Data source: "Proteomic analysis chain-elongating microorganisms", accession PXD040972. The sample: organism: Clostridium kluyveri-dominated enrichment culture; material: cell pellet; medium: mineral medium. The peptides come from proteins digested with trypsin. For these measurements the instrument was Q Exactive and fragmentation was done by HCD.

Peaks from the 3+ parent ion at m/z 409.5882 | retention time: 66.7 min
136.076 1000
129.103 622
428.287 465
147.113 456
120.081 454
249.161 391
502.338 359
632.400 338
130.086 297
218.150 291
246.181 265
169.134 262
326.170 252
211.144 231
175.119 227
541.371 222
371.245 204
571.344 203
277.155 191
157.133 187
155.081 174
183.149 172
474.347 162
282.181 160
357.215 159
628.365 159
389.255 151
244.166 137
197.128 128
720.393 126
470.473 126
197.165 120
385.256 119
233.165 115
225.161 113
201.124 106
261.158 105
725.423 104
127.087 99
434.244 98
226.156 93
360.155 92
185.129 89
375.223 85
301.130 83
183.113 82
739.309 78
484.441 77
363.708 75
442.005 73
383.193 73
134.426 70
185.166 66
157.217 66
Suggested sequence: KLFIPGPVEVK 99%
Modified residues: none | Theoretical neutral mass: 1225.7434 Da | Explained intensity: 39% | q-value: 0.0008 | Measured neutral mass: 1225.743 Da
Interpreted peaks:
120.081 → F immonium
129.103 → y1-H2O
130.086 → y1-NH3
147.113 → y1
225.161 → b2-NH3
246.181 → y2
326.170 → int. PVE
357.215 → y3-H2O
371.245 → b3-H2O
375.223 → y3
383.193 → int. GPVE
389.255 → b3
474.347 → a4
502.338 → b4
571.344 → y5
628.365 → y6
725.423 → y7